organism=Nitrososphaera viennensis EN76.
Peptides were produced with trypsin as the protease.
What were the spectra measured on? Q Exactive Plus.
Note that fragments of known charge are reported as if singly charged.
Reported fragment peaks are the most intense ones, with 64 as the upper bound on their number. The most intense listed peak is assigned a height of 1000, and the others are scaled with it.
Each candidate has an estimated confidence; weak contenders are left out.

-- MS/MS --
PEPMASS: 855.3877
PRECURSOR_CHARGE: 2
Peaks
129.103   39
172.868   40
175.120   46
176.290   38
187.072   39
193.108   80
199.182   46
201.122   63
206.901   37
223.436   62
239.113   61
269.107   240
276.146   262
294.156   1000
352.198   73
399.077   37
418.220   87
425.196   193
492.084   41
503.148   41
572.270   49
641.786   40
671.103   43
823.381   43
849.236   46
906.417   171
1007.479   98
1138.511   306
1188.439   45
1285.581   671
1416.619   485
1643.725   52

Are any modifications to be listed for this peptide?
Modified: yes (carbamidomethylation on C10).

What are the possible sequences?
GVHMFMTSQC[Carbamidomethyl]IWGR
Posterior probability: 0.99

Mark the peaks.
294.156 = b3 | 1285.581 = y10 | 1416.619 = y11 | 1138.511 = y9 | 276.146 = b3-H2O | 269.107 = int HM | 425.196 = b4 | 906.417 = y7 | 1007.479 = y8 | 418.220 = y3 | 572.270 = b5 | 175.120 = y1 | 129.103 = a2

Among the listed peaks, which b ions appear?
b3, b4 and b5.

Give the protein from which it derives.
Glutamyl-tRNA(Gln) amidotransferase subunit D (gatD, A0A060HJ55), residues 369 to 382.

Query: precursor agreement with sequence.
Calculated m/z 855.3891 implies an error of -1.6 ppm.

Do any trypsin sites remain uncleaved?
No, none.